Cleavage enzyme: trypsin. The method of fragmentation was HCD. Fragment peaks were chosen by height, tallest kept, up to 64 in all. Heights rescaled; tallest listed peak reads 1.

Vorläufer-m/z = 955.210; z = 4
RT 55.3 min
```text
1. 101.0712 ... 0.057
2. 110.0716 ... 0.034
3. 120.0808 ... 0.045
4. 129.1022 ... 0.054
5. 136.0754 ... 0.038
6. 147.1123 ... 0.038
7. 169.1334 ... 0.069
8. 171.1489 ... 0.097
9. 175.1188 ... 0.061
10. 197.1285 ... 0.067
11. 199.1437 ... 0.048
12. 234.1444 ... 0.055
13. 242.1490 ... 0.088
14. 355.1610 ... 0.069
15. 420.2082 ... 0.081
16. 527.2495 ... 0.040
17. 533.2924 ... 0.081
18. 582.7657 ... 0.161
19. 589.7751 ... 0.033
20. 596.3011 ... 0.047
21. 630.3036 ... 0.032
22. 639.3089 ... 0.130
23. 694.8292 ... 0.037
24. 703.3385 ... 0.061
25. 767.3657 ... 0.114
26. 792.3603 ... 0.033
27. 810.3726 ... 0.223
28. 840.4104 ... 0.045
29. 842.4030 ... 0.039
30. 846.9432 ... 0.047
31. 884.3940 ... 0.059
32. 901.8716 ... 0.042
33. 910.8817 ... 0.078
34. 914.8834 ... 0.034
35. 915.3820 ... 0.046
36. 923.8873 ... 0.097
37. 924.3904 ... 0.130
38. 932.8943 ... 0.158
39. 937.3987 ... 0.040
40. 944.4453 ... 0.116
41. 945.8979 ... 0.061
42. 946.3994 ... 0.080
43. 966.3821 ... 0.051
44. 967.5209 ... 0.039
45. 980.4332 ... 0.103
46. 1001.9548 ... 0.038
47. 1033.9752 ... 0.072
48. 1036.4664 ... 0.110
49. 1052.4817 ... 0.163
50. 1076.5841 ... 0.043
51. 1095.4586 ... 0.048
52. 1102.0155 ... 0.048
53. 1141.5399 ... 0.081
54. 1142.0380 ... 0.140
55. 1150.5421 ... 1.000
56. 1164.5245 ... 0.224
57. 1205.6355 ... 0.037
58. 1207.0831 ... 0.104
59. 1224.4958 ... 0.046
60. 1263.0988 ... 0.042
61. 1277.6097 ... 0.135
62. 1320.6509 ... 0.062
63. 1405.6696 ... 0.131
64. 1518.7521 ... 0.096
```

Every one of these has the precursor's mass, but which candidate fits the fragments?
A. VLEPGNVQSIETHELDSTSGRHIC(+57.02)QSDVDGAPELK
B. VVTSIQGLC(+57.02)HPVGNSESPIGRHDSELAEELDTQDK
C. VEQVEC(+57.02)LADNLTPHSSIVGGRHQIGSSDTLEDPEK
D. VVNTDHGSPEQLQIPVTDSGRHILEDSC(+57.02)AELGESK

Option: D; peptide: VVNTDHGSPEQLQIPVTDSGRHILEDSC(+57.02)AELGESK.

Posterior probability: 99%
Fragment annotation:
  1150.54 y21 2+
  1164.52 b11
  810.37 b8
  1052.48 y19 2+
  582.77 b11 2+
  1142.04 y21-NH3 2+
  1277.61 b12
  1405.67 b13
  639.31 b12 2+
  944.45 y17 2+
  767.37 y21 3+
  1036.47 b10
  1207.08 y22 2+
  980.43 y9
  171.15 a2
  1518.75 b14
  242.15 int QL
  533.29 y5
  1141.54 y21-H2O 2+
  420.21 y4
  169.13 int PV-CO
  355.16 int PEQ
  197.13 int PV
  703.34 b13 2+
  101.07 immonium Q
  234.14 y2
  129.10 y1-H2O
  1095.46 y10
  1102.02 y20 2+
  199.14 b2
  596.30 int PEQLQ
  1224.50 y11
  1001.95 y18 2+
  147.11 y1
  694.83 b13-NH3 2+
  110.07 immonium H
  792.36 b8-H2O
  630.30 b12-H2O 2+